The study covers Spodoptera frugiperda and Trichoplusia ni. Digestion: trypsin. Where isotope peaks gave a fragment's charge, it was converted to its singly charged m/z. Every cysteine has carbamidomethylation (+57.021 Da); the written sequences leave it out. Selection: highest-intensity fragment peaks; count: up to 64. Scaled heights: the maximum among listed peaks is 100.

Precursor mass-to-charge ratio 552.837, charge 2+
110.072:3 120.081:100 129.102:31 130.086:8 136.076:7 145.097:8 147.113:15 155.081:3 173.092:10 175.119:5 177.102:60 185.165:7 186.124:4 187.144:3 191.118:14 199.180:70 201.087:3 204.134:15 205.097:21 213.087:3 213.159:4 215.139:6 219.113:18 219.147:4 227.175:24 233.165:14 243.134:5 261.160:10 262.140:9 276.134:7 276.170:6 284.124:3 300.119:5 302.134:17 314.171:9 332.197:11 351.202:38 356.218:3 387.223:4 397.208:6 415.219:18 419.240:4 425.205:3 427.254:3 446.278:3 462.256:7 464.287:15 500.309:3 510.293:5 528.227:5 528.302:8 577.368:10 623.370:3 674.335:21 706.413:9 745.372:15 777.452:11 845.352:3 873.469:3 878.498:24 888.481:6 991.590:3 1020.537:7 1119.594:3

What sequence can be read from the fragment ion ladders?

Precursor: m/z 552.837; charge: 2+; neutral mass: 1103.659 Da.

With water plus a proton (19.018) as the starting point, the y ladder from the C-terminus reads:
y1 147.113: +128.095 = K
y2 204.134: +57.021 = G
y3 351.202: +147.068 = F
y4 464.287: +113.085 = L/I
y5 577.368: +113.081 = L/I
y6 706.413: +129.045 = E
y7 777.452: +71.039 = A
y8 878.498: +101.046 = T
y9 991.590: +113.092 = L/I
Delta mass, final y ion to intact peptide (MH+): 113.08 = L/I

b-ion ladder, read starting at the N-terminus, from a single proton (1.007):
b2 227.175: +226.168 = perhaps L/I + L/I
b(n) 528.302: +301.127 = an open gap

The peptide that matches is ILTAELLFGK, with a calculated mass of 1103.659 Da. Telling L from I takes more than these masses.

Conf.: 99%
Matched peaks: 120.081 -> Imm-F, 129.102 -> y1-H2O, 130.086 -> y1-NH3, 145.097 -> internal-TA-CO, 147.113 -> y1, 155.081 -> internal-TA-H2O, 173.092 -> internal-TA, 177.102 -> internal-FG-CO, 186.124 -> y2-H2O, 187.144 -> internal-LT-CO, 199.180 -> a2, 201.087 -> internal-AE, 204.134 -> y2, 205.097 -> internal-FG, 215.139 -> internal-LT, 227.175 -> b2, 233.165 -> internal-LF-CO, 243.134 -> internal-EL, 261.160 -> internal-LF, 284.124 -> internal-TAE-H2O, 302.134 -> internal-TAE, 314.171 -> internal-AEL, 351.202 -> y3, 356.218 -> internal-ELL, 415.219 -> internal-LTAE, 427.254 -> internal-AELL, 446.278 -> y4-H2O, 464.287 -> y4, 500.309 -> a5, 510.293 -> b5-H2O, 528.302 -> b5, 577.368 -> y5, 623.370 -> b6-H2O, 706.413 -> y6, 777.452 -> y7, 878.498 -> y8, 991.590 -> y9